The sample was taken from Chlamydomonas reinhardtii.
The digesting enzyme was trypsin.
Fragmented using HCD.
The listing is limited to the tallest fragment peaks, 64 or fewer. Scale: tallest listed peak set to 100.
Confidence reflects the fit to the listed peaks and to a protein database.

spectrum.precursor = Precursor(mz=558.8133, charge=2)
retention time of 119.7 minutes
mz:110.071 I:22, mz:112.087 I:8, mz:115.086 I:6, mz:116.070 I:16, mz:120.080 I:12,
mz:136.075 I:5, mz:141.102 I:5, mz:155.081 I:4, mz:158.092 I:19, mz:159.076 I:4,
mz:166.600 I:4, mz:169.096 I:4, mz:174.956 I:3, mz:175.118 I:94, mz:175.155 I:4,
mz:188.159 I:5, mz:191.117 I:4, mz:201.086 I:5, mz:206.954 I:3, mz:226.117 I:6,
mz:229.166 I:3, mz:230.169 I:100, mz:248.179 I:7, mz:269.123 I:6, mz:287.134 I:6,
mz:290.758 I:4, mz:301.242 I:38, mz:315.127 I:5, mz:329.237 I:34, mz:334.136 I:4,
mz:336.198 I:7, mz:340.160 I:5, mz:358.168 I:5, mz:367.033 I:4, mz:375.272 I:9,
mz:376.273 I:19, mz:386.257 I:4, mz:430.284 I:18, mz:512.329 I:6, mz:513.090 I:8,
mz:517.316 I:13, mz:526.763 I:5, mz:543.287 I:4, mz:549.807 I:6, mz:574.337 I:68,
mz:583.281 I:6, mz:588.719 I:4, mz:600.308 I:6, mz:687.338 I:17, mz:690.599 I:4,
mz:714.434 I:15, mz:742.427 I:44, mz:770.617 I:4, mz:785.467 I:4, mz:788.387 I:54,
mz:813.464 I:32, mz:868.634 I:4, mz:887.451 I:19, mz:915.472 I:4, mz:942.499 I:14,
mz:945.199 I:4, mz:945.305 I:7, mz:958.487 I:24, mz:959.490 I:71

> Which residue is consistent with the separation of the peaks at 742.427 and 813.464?
Here the gap is 71.037, a match for alanine (A) with its residue mass of 71.037.

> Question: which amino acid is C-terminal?
The residue is arginine (R).

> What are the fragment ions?
tag ion 230.169
y1 175.118
b4 574.337
y8 788.387
b6 742.427
a1 301.242
b1 329.237
b7 813.464
y1-NH3 158.092
b2 430.284
y7 687.338
a6 714.434
b8 942.499
b3 517.316
immonium R-NH3 112.087
y6 600.308
y6-NH3 583.281
GPA internal 226.117
prec-H2O++ 549.807
y2-NH3 287.134
AE internal 201.086
y3-NH3 358.168
PA-CO internal 141.102
a7 785.467
PA internal 169.096
GP internal 155.081
y5 543.287

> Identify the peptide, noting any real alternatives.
{"(tmt)-VTSGPAAER": "99%"}

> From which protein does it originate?
Intraflagellar transport protein 81 (IFT81, Q68RJ5), residues 582 to 590.